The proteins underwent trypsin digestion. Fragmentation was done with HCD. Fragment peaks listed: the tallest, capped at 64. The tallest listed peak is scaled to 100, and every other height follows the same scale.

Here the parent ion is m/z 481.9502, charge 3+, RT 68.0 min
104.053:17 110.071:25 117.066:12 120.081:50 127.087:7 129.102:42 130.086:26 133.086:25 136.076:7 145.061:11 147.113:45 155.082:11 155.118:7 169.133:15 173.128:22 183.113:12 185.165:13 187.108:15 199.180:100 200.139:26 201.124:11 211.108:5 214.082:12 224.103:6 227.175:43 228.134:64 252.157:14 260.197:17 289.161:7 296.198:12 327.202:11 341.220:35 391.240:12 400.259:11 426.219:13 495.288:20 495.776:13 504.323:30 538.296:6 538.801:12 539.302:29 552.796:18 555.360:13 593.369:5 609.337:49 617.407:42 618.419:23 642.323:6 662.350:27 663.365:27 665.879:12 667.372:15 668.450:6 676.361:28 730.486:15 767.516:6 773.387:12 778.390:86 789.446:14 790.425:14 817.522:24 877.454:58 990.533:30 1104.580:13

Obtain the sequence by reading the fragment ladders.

The precursor sits at m/z 481.9502 with charge 3+, so the neutral mass is 1442.829 Da.

y-ion ladder, read starting at the C-terminus, from H2O plus a proton (19.018):
y1 147.113: +128.095 = K
y? 663.365: +516.252 = an open gap
y? 778.390: +115.025 = D
y? 877.454: +99.064 = V
y? 990.533: +113.079 = L/I
y? 1104.580: +114.047 = N
Final y -> MH+: 339.26 = an open gap

That gives [339.26]NLVD[516.252]K; these steps do not settle the rest. Read L as L or I.

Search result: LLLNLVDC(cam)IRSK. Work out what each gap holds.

The gap of 339.26 is LLL, calculated 339.252.
The gap of 516.252 is C(cam)IRS, calculated 516.248.
Whole peptide: calculated 1442.828 Da, measured 1442.829.

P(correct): 0.99
Fragment annotation:
mz,ion
129.102,y1-H2O
130.086,y1-NH3
147.113,y1
199.180,a2
227.175,b2
327.202,internal-NLV
341.220,internal-LLN
495.776,y8 2+
552.796,y9 2+
609.337,y10 2+
663.365,y5
665.879,y11 2+
778.390,y6
877.454,y7
990.533,y8
1104.580,y9